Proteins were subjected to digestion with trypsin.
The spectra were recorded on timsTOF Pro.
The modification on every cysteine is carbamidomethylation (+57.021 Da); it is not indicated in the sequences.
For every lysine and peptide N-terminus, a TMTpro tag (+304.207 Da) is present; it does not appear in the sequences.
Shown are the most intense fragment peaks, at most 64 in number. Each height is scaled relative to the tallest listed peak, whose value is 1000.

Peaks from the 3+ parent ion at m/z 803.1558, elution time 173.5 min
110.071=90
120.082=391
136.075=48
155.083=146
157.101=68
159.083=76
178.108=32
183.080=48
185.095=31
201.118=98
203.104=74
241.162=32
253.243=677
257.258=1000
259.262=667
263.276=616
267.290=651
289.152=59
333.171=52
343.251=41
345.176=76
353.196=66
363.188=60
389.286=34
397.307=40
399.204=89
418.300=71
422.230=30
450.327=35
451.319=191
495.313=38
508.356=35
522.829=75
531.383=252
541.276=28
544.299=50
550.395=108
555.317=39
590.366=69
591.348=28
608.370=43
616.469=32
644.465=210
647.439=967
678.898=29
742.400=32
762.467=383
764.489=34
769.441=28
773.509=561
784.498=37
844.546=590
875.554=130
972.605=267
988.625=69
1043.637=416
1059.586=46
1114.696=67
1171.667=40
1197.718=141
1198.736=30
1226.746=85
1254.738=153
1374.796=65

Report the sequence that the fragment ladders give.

The precursor at m/z 803.1558, charge 3+, has a neutral mass of 2406.446 Da.

From the C-terminus, the y series, with water plus one proton (19.018) as its origin:
y1 451.319: +432.301 = K(+304.21)
y2 550.395: +99.076 = V
y3 647.439: +97.044 = P
y4 762.467: +115.028 = D
y5 875.554: +113.087 = L/I
y6 988.625: +113.071 = L/I
The gap from the last y ion to the whole peptide (MH+) is 1418.83, which corresponds to a gap, not read here

We read the b series from the N-terminus, starting from a proton (1.007):
b1 418.300: +417.293 = L/I with the terminal +304.21
b2 531.383: +113.083 = L/I
b3 644.465: +113.082 = L/I
b4 773.509: +129.044 = E
b5 844.546: +71.037 = A
b6 972.605: +128.059 = Q
b7 1043.637: +71.032 = A

Across the two ladders, b 1043.637 to the complement of y 988.625: 376.20 = a gap, not read here

Partial sequence: LLLEAQA[376.20]LLDPVK. Any L could be I.

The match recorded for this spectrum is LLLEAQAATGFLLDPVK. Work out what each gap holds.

Gap 376.20 -> ATGF (376.175)
Whole peptide: calculated 2406.438 Da, measured 2406.446.

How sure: very high, 99%
Interpreted peaks:
451.319 y(1)
550.395 y(2)
647.439 y(3)
762.467 y(4)
875.554 y(5)
988.625 y(6)
418.300 b(1)
531.383 b(2)
644.465 b(3)
773.509 b(4)
844.546 b(5)
972.605 b(6)
1043.637 b(7)
1197.718 b(9)-H2O
1254.738 b(10)-H2O
616.469 a(3)
120.082 Imm-F